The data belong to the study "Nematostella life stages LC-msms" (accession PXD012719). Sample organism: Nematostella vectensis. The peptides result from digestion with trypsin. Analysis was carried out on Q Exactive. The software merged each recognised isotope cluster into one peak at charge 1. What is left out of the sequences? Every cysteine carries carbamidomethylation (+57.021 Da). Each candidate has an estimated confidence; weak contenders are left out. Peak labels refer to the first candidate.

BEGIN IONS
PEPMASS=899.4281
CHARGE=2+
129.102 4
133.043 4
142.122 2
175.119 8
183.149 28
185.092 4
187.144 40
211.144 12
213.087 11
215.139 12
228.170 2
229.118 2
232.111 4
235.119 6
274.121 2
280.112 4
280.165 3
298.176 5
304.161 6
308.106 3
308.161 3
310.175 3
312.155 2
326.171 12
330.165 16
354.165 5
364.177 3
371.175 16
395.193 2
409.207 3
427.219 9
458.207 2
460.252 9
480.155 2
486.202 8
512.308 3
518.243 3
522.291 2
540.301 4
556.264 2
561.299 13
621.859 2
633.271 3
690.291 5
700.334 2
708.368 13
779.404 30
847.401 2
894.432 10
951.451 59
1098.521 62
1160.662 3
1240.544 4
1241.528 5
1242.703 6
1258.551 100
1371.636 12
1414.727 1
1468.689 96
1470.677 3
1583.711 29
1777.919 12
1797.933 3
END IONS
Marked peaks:
- 175.12: y1
- 304.16: y2
- 460.25: y4
- 561.30: y5
- 708.37: y6
- 779.40: y7
- 894.43: y8
- 951.45: y9
- 1098.52: y10
- 1258.55: y11
- 1371.64: y12
- 1468.69: y13
- 1583.71: y14
- 215.14: b2
- 330.17: b3
- 427.22: b4
- 540.30: b5
- 700.33: b6
- 847.40: b7
- 1240.54: y11-H2O
- 1241.53: y11-NH3
- 312.16: b3-H2O
- 409.21: b4-H2O
- 522.29: b5-H2O
- 187.14: a2
- 512.31: a5
- 183.15: internal PI-CO
- 185.09: internal DP-CO
- 211.14: internal PI
- 213.09: internal DP
- 229.12: internal ID
- 274.12: internal IC
- 280.11: internal CF-CO
- 308.11: internal CF
- 326.17: internal IDP
- 371.18: internal PIC
- 480.16: internal CFGD
- 486.20: internal DPIC
- 518.24: internal PICF
- 690.29: internal PICFGD
- 133.04: Imm-C(cam)
Putative peptide: TIDPICFGDAFTGVER (prob. 0.99)
PTMs: only the fixed ones
Monoisotopic mass: 1796.8403 Da
Intensity explained: 89%
Protein match: Vitellogenin (NEMVEDRAFT_v1g205229, A7S177)
Protein positions: 1063-1078
Protein's organism: Nematostella vectensis
Neutral mass: 1796.842 Da